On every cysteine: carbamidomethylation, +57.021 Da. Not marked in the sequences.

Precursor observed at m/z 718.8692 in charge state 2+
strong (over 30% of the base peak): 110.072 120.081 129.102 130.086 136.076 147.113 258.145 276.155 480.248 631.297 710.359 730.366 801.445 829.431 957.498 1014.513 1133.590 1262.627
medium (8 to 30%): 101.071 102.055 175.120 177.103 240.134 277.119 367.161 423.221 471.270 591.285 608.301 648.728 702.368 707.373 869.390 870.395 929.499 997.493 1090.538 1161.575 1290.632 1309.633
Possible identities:
1. RNTVCVVQGFEK: confident, 99%
Calculated mass: 1435.7242 Da
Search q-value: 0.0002
Organism: Dreissena polymorpha
Measured neutral mass: 1435.724 Da
Ions assigned: {"immonium Q": 101.071, "immonium E": 102.055, "immonium F": 120.081, "y1-H2O": 129.102, "y1-NH3": 130.086, "y1": 147.113, "y2-H2O": 258.145, "y2": 276.155, "internal FE": 277.119, "y3": 423.221, "b4": 471.270, "y4": 480.248, "y5-NH3": 591.285, "y5": 608.301, "b5": 631.297, "a6": 702.368, "y6": 707.373, "precursor-NH3^2": 710.359, "b6": 730.366, "a7": 801.445, "b7": 829.431, "a8": 929.499, "b8": 957.498, "b9-NH3": 997.493, "b9": 1014.513, "a10": 1133.590, "b10": 1161.575, "y11-H2O": 1262.627, "b11": 1290.632}

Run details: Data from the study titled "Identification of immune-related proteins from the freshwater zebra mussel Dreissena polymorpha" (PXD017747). Source organism: Dreissena polymorpha. The peptides come from proteins digested with trypsin. Spectra from Q Exactive HF.